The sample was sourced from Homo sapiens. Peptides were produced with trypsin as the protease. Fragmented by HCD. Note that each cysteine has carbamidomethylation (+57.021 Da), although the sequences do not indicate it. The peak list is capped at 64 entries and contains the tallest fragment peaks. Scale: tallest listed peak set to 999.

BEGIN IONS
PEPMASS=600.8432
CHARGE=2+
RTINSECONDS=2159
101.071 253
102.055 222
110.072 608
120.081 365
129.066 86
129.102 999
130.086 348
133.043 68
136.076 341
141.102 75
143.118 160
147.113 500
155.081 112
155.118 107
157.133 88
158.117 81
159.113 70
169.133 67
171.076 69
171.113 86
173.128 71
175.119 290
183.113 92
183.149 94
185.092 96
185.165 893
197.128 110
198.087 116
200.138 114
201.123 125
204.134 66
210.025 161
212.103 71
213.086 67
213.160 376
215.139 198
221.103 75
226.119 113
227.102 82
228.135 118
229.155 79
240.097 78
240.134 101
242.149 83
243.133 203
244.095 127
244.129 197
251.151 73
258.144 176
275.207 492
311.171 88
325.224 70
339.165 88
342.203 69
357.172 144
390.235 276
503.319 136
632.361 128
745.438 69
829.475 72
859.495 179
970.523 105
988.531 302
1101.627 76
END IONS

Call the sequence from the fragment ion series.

Precursor m/z 600.8432, charge 2+, neutral mass 1199.672 Da.

y ladder from the C-terminus, baseline water + proton = 19.018:
y1 147.113: +128.095 = K
y2 275.207: +128.094 = K
y3 390.235: +115.028 = possibly D
y4 503.319: +113.084 = L/I
y5 632.361: +129.042 = E
y6 745.438: +113.077 = L/I
y7 859.495: +114.057 = N
y8 988.531: +129.036 = E
Mass difference, last y ion to MH+: 212.15 = maybe L/I + V; order not shown

Here is the b series, read from the N-terminus and starting from a proton (1.007):
b2 213.160: +212.153 = maybe L/I + V; order not shown
b3 342.203: +129.043 = E

Sequence with mass gaps: [212.153]ENLEL[115.028]KK. Mass does not tell L from I, so L stands for either.

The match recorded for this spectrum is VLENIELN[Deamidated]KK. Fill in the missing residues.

- VL: calculated 212.152, observed 212.153
- N[Deamidated]: calculated 115.027, observed 115.028
Peptide mass: 1199.676 Da (calculated).

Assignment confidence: confident
Ions assigned: Imm-E = 102.06, y1-H2O = 129.10, y1-NH3 = 130.09, y1 = 147.11, a2 = 185.17, b2 = 213.16, y2 = 275.21, b3 = 342.20, y3 = 390.24, y4 = 503.32, y5 = 632.36, y6 = 745.44, y7 = 859.50, y8-H2O = 970.52, y8 = 988.53